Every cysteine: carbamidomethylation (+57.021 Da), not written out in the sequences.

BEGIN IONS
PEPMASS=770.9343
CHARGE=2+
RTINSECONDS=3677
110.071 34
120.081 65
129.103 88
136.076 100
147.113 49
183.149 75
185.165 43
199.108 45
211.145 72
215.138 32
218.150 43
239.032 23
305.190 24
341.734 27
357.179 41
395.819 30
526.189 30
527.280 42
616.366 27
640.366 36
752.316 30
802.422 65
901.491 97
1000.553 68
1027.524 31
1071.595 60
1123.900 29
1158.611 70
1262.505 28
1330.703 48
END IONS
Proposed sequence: LPTASAVVADVIDAAK
Conf.: 99%
Calculated monoisotopic mass: 1539.8508 Da
Matched intensity: 61%
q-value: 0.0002
Protein match: Homoserine dehydrogenase (ANACAC_03242, B0MH05)
Residues: 299-314
Taxon: Anaerostipes caccae
Fragment matches:
147.113,y1 +K
218.150,y2 +A
616.366,y6
802.422,y8 +AD
901.491,y9 +V
1000.553,y10 +V
1071.595,y11 +A
1158.611,y12 +S
1330.703,y14 +TA
211.145,b2 +LP
640.366,b7
129.103,y1-18
183.149,a2
199.108,internal PT
527.280,internal PTASAV

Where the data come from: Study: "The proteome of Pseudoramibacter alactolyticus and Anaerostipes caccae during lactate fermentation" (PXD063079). The study's record names Anaerostipes caccae and Pseudoramibacter alactolyticus. The sample: material: cells; time: mid-exponential phase. Cleaved with trypsin. Acquisition: HCD on Q Exactive.